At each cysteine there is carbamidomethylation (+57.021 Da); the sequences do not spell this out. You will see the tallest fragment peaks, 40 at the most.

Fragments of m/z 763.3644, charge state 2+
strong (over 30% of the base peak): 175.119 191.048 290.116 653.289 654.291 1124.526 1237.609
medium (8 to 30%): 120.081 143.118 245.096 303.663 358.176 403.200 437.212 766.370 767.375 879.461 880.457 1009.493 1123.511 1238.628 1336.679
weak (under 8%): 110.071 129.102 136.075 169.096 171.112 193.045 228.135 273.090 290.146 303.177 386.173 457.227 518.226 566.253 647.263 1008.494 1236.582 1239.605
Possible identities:
#1 [+43.0058]-M[+15.9949]VLDELISEFDR, 90%
Mods: carbamylation on the N-terminus and oxidation on M1
Molecular formula: C65H104N16O24S
Matched intensity: 52%
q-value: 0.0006
Neutral mass: 1524.714 Da
Marked peaks:
- 191.048: b1
- 290.116: b2
- 175.119: y1
- 653.289: y5
- 766.370: y6
- 1123.511: y9
- 120.081: Imm-F
- 403.200: b3
- 879.461: y7
- 437.212: y3
- 1008.494: y8
- 647.263: b5
- 1236.582: b10
- 566.253: y4
- 457.227: internal VLDE
- 518.226: b4
- 290.146: y2

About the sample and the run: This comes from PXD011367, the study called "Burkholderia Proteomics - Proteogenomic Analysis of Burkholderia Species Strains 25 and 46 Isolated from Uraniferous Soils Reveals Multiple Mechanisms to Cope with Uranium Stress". The material is from Burkholderia sp. H5.7(2011). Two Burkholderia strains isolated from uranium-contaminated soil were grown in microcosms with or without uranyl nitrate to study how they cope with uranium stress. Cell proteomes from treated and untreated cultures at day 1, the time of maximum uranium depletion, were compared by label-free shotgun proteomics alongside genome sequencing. Sample details: strain: SRS-46; genome: SAMN08567954; material: cells; treatment: untreated (no uranium); dose: 0 µM uranium; time: 1 day; medium: 4 M medium with 0.04% yeast extract. enzyme=trypsin. Data acquired on Q Exactive.